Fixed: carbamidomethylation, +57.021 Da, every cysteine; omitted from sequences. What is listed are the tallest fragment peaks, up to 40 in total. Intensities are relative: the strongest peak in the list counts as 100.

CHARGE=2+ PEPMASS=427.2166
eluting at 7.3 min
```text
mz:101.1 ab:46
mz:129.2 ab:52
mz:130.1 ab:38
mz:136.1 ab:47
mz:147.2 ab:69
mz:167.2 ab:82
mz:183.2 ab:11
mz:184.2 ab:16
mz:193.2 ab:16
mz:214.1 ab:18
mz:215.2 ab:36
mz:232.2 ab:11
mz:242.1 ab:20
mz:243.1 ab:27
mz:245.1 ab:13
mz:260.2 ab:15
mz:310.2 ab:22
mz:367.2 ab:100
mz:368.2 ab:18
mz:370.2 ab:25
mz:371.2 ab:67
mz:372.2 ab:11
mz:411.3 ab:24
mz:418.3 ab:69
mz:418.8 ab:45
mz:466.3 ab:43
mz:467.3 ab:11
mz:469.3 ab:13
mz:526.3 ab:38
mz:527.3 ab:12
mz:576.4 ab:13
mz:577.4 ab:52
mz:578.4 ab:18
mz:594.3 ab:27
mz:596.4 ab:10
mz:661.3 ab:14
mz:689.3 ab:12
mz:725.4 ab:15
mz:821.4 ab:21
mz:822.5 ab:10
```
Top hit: QMQVGYK (confidence 99%)
PTMs: none
Molecular formula: C37H60N10O11S
Precursor error: +2.7 ppm
Cleavages seen: 6 of 6
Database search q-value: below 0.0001
Protein match: Vinylacetyl-CoA Delta-isomerase (Nmar_0207, A9A1Y2)
Residues: 467-473
Organism: Nitrosopumilus maritimus
Residues the ladder does not order: none
Labelled peaks: a1 at 101.1, y1-18 at 129.2, imm. Y at 136.1, y1 at 147.2, a2 at 232.2, b2-18 at 242.1, b2-17 at 243.1, b2 at 260.2, y2 at 310.2, y3 at 367.2, y3 iso1 at 368.2, b3-18 at 370.2, b3-17 at 371.2, b3-17 iso1 at 372.2, prec-18^2 at 418.3, y4 at 466.3, y4 iso1 at 467.3, b4-18 at 469.3, b5-18 at 526.3, y5-18 at 576.4, y5 at 594.3, b6-18 at 689.3, y6 at 725.4

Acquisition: The biological source of the sample is Nitrosopumilus maritimus SCM1. Experimental condition: strain: SCM1; material: whole cells; medium: trace metal clean medium with 1 mM ammonia. Proteins were cut into peptides with trypsin. The data come from Orbitrap Fusion. Low-resolution MS/MS; allow 0.5 m/z on fragment masses.